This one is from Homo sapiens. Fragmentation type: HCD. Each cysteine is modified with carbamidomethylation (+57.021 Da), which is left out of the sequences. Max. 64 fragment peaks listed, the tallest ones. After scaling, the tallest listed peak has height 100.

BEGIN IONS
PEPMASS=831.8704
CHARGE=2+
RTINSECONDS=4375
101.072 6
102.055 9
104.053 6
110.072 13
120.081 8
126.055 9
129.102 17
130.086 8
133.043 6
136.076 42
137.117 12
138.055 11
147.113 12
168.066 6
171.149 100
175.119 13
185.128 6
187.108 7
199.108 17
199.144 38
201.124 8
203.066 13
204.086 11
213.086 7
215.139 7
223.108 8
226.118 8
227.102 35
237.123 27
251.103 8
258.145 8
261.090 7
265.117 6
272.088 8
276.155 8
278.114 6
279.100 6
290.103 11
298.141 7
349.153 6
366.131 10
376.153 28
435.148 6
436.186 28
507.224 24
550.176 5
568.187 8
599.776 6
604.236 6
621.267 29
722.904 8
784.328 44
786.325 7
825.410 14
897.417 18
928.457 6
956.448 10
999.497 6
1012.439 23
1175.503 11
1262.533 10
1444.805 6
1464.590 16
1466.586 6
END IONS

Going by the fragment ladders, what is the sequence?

The precursor is at m/z 831.8704, its charge is 2+, and its neutral mass is 1661.726 Da.

Stepping through the y ions from the C-terminus, beginning from water plus a proton (19.018):
y1 147.113: +128.095 = K
y2 276.155: +129.042 = E
y3 436.186: +160.031 = C(+57.02)
y4 507.224: +71.038 = A
y5 621.267: +114.043 = N
y6 784.328: +163.061 = Y
y7 897.417: +113.089 = L/I
y8 1012.439: +115.022 = D
y9 1175.503: +163.064 = Y
y10 1262.533: +87.030 = S
y12 1464.590: +202.057 = a gap (could be D + S, in either order)
Last y -> MH+ (whole peptide): 198.14 = a gap consistent with V + V

From these steps alone: <198.14><202.057>SYDLYNACEK. Mass does not tell L from I, so L stands for either.

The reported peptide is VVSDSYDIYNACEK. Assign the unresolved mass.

198.14 = VV (calculated 198.137)
202.057 = SD (calculated 202.059)
Peptide mass: 1661.724 Da (calculated).

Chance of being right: 99%
Annotation: 102.055 [imm(E)], 129.102 [y1-H2O], 130.086 [y1-NH3], 133.043 [imm(C(cam))], 136.076 [imm(Y)], 147.113 [y1], 171.149 [a2], 187.108 [internal-VS], 199.144 [b2], 203.066 [internal-SD], 223.108 [internal-SY-CO], 251.103 [internal-SY], 258.145 [y2-H2O], 276.155 [y2], 278.114 [internal-YN], 279.100 [internal-YD], 349.153 [internal-YNA], 366.131 [internal-DSY], 436.186 [y3], 507.224 [y4], 604.236 [y5-NH3], 621.267 [y5], 784.328 [y6], 897.417 [y7], 1012.439 [y8], 1175.503 [y9], 1262.533 [y10], 1464.590 [y12]